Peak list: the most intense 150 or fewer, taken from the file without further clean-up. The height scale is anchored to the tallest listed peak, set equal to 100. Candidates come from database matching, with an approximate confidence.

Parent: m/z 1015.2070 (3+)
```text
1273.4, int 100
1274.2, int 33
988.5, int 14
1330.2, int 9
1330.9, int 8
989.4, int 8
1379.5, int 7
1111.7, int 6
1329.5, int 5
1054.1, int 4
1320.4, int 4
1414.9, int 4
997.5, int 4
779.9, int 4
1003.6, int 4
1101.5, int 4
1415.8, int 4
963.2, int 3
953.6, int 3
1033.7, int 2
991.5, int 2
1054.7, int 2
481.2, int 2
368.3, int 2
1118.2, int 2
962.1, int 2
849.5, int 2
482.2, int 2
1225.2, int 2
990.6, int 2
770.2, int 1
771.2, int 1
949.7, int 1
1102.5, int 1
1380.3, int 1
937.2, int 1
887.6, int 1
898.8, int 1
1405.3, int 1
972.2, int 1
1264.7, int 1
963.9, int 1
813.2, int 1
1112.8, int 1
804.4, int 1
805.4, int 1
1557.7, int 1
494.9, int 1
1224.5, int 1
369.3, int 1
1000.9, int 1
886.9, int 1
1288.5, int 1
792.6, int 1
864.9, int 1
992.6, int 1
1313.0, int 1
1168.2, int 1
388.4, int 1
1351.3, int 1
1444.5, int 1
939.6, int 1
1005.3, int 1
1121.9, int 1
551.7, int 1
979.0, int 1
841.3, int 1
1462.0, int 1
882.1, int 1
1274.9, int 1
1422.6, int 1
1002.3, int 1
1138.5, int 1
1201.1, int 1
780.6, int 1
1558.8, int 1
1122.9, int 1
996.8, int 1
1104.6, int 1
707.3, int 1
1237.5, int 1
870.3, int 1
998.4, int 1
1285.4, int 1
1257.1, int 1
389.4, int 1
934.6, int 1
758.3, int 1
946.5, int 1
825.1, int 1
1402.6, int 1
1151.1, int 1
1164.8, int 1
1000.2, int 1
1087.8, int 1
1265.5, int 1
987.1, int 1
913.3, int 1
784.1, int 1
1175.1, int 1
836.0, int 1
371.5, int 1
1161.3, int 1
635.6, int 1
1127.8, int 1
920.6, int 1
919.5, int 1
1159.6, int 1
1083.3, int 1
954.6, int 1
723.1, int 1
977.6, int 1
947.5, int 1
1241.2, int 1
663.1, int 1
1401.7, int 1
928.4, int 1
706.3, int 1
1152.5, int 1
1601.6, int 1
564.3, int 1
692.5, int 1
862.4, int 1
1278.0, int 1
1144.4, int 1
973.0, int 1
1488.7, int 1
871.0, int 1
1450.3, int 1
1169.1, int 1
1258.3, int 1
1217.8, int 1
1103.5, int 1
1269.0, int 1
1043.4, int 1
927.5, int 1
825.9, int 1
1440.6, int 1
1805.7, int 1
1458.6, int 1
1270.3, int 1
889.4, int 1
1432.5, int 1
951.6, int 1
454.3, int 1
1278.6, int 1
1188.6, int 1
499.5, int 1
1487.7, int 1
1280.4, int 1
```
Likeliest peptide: QSAVIPLLDLAQQQHGGWLPVSAMDAVAK
Assignment confidence: good
Could also be: none close
PTMs: none | Chemical formula: C136H219N37O40S | Monoisotopic mass: 3042.5961 Da | Precursor mass error: +1.0 ppm | Matched intensity: 52%
Fragment ions: b4-H2O (368.3), b5-H2O (481.2), b18-H2O 2+ (963.2), y10 (988.5), y10 isotope (989.4), y19 2+ (997.5), b10-NH3 (1033.7), y20 2+ (1054.1), y11 (1101.5), y11 isotope (1102.5), y21 2+ (1111.7), y24 2+ (1273.4), y25 2+ (1330.2), y26 2+ (1379.5), y27 2+ (1414.9)

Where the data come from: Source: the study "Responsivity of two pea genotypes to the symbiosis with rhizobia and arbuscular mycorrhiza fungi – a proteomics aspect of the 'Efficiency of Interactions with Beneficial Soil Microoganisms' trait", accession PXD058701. The biological source of the sample is Lathyrus oleraceus. Sample details: strain: k-3358 (low responsive); material: root; treatment: non-inoculated control; time: 4 weeks growth; medium: non-sterile soil. Digestion enzyme: trypsin. These are CID spectra acquired on LTQ Orbitrap. The fragment scans are low resolution (about ±0.5 m/z).